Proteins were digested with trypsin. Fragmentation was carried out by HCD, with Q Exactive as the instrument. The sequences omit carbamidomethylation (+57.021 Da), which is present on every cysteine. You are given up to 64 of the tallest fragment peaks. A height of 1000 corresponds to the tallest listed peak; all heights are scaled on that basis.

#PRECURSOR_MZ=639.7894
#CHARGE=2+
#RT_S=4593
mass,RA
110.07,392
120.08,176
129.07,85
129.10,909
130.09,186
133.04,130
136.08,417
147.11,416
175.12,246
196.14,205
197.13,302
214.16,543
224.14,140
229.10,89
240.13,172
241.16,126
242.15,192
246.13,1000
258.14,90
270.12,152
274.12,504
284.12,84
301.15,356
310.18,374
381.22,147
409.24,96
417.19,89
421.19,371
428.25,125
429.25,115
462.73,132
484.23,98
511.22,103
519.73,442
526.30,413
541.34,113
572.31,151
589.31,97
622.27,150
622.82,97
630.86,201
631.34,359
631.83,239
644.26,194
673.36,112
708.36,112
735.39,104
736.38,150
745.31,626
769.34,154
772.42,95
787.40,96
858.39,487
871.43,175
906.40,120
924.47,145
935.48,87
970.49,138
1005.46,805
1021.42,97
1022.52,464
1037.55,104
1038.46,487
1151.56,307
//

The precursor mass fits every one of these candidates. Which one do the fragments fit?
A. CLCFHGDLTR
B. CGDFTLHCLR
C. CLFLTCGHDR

Best fit: C
Number of matched b and y ions: 3 for A, 1 for B and 8 for C.

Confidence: firm
Ions assigned:
- Imm-H, 110.07
- Imm-F, 120.08
- a1, 133.04
- y1, 175.12
- a2, 246.13
- b2, 274.12
- b3, 421.19
- y4, 484.23
- y5, 644.26
- y6, 745.31
- y7, 858.39
- y8, 1005.46